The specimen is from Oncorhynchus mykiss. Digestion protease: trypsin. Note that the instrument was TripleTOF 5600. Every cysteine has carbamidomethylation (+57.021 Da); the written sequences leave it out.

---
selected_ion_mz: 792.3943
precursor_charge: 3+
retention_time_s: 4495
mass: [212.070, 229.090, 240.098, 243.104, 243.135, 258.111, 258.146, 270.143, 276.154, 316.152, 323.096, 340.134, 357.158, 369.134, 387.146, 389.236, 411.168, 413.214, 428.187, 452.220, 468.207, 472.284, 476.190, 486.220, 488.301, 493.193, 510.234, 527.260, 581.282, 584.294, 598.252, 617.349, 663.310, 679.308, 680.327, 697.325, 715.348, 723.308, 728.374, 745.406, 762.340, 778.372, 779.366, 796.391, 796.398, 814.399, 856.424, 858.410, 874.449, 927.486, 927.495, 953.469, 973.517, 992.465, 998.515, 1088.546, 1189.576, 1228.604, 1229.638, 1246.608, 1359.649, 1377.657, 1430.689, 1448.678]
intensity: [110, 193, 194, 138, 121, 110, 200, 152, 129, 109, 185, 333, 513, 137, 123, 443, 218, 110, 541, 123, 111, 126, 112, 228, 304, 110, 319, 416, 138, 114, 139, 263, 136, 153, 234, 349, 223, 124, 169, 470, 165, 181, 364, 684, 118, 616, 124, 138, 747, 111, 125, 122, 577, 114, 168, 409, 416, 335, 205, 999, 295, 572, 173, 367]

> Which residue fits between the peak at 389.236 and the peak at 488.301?
gap=99.065; residue=valine (V); residue mass=99.068

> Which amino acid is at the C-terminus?
That is lysine (K).

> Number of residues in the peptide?
Residue count: 22.

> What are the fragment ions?
276.154: y2 | 389.236: y3 | 488.301: y4 | 617.349: y5 | 745.406: y6 | 874.449: y7 | 973.517: y8 | 1088.546: y9 | 1189.576: y10 | 1246.608: y11 | 1377.657: y12 | 1448.678: y13 | 229.090: b2 | 357.158: b3 | 428.187: b4 | 527.260: b5 | 715.348: b7 | 814.399: b8 | 927.486: b9 | 998.515: b10 | 258.146: y2-18 | 728.374: y6-17 | 856.424: y7-18 | 1228.604: y11-18 | 1359.649: y12-18 | 680.327: y12-18^2 | 1430.689: y13-18 | 212.070: b2-17 | 411.168: b4-17 | 510.234: b5-17 | 697.325: b7-18 | 796.398: b8-18 | 243.135: int. LE | 316.152: int. TDV | 413.214: int. NQAV | 486.220: int. VEQE

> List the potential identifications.
NNQAVSTVIAMGTDVEQEVLEK [99%]

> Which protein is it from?
VWFA domain-containing protein (LOC110501989, A0A8C7W8L1), residues 1017 to 1038.